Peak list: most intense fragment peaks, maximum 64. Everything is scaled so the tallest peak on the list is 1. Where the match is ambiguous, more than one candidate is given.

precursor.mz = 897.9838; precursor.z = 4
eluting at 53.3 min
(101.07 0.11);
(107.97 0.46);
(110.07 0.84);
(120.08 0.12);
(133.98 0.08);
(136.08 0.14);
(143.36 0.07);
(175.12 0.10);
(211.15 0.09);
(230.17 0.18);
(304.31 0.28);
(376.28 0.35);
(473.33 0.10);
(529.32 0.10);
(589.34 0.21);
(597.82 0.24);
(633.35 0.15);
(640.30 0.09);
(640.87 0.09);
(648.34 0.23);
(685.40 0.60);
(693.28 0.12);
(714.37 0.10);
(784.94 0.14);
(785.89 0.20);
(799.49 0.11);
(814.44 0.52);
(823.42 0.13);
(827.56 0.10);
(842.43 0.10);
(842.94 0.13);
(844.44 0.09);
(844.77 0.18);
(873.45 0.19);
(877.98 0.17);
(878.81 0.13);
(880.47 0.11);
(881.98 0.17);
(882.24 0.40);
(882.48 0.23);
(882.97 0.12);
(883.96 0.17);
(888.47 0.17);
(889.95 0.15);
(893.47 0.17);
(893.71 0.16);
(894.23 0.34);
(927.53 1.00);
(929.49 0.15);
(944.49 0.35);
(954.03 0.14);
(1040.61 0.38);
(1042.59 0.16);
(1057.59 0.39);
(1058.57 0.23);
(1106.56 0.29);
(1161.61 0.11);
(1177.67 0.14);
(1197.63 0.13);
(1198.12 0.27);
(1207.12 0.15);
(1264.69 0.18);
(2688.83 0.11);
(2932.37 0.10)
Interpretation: (tmt)-EGISQEALHTQM(ox)LTAVQEISHLIEPLASAAR - secure
Mods: a TMT 6/10/11-plex tag on the N-terminus and oxidation on M12; Formula: C152[13C]4H259N42[15N]O51S; Monoisotopic mass: 3587.8820 Da; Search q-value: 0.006; Residues the ladder does not order: E1-G2, S4-E6, Q11-M12, T14-E18, P25-A30
Annotated peaks:
101.07 immonium Q
110.07 immonium H
175.12 y1
230.17 tag ion
529.32 b3
589.34 y11 2+
597.82 b9 2+
648.34 b10 2+
685.40 y7
785.89 b12 2+
814.44 y8
842.43 b13 2+
842.94 b13 2+ isotope
844.77 y23 3+
873.45 b6
881.98 p-CH4SO 4+
882.24 p-CH4SO 4+ isotope
882.48 y24 3+
883.96 b14-H2O 2+
893.47 p-H2O 4+
893.71 p-NH3 4+
927.53 y9
944.49 b7
1040.61 y10
1057.59 b8
1058.57 y29 3+
1106.56 b18 2+
1177.67 y11
1197.63 b20-H2O 2+
1198.12 y22 2+
1264.69 y12

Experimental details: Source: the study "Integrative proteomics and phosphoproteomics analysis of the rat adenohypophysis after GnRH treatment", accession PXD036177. organism=Rattus norvegicus. Protease: trypsin. Measured on Q Exactive HF (HCD).